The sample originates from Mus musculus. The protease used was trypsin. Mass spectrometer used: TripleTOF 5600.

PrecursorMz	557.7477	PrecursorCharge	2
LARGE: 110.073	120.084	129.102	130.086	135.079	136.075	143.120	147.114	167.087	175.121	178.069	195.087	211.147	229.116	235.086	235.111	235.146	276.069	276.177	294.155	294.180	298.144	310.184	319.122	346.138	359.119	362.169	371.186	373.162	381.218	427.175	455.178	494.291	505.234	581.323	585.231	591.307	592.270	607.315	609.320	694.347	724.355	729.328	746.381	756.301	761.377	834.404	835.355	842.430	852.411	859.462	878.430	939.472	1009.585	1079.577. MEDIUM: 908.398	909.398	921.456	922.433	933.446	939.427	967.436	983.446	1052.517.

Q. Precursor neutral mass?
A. 1113.481 Da. Working: subtract the proton mass 1.00728 from the m/z, then multiply by 2.

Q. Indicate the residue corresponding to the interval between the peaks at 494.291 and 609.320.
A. The observed gap, 115.029, agrees with the residue mass of aspartate (D), 115.027.

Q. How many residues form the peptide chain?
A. 9 residues long.

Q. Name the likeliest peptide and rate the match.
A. MMQDDLSFK
Chance of being right: 99%

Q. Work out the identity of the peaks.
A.
mz,ion
147.114,y1
294.180,y2
381.218,y3
494.291,y4
609.320,y5
724.355,y6
852.411,y7
983.446,y8
129.102,y1-H2O
130.086,y1-NH3
591.307,y5-H2O
834.404,y7-H2O
359.119,QDD internal

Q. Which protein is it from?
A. Intraflagellar transport protein 74 homolog (Ift74, Q8BKE9), residues 420 to 428.

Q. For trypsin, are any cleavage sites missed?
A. It has none.